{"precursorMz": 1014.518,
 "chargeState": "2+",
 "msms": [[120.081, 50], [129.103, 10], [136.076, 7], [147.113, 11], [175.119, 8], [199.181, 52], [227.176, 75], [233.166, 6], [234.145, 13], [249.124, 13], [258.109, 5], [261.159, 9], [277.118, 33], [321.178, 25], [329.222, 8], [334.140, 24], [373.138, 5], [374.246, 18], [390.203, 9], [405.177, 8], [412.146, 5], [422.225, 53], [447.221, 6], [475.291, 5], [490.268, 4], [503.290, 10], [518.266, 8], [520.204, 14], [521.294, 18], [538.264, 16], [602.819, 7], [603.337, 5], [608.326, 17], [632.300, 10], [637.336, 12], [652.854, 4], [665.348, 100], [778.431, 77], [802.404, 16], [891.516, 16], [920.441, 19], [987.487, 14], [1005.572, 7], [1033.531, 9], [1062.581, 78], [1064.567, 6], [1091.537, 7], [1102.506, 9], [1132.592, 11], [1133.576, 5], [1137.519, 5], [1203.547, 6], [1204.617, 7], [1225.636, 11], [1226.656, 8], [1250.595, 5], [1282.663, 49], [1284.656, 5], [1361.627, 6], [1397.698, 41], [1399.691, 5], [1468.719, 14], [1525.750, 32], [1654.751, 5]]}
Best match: ILFEGADGYGNILGSVTSSK (confidence 99%)
Molecular formula: C90H142N22O31; Calculated mass: 2027.0211 Da; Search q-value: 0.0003; Species: Trypanosoma brucei; Neutral mass: 2027.021 Da; Residues the ladder does not order: G10-N11
Identified fragments: immonium F = 120.081, y1-H2O = 129.103, immonium Y = 136.076, y1 = 147.113, a2 = 199.181, b2 = 227.176, internal-LF-CO = 233.166, y2 = 234.145, internal-FE-CO = 249.124, internal-EGA = 258.109, internal-LF = 261.159, internal-FE = 277.118, y3 = 321.178, internal-FEG = 334.140, internal-EGAD = 373.138, b3 = 374.246, internal-LFE = 390.203, internal-FEGA = 405.177, y4 = 422.225, internal-LFEG = 447.221, a4 = 475.291, b4 = 503.290, y5 = 521.294, y6 = 608.326, y7 = 665.348, y8 = 778.431, y9 = 891.516, y11 = 1062.581, b11 = 1137.519, y12 = 1225.636, y13 = 1282.663, y14 = 1397.698, y15 = 1468.719, y16 = 1525.750

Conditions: The sample comes from Trypanosoma brucei. Conditions of this sample: material: cells; time: bloodstream form. Proteins were cut into peptides with trypsin. The instrument used was Q Exactive. Processing: isotope clusters collapsed and converted to charge 1; other peaks left as measured.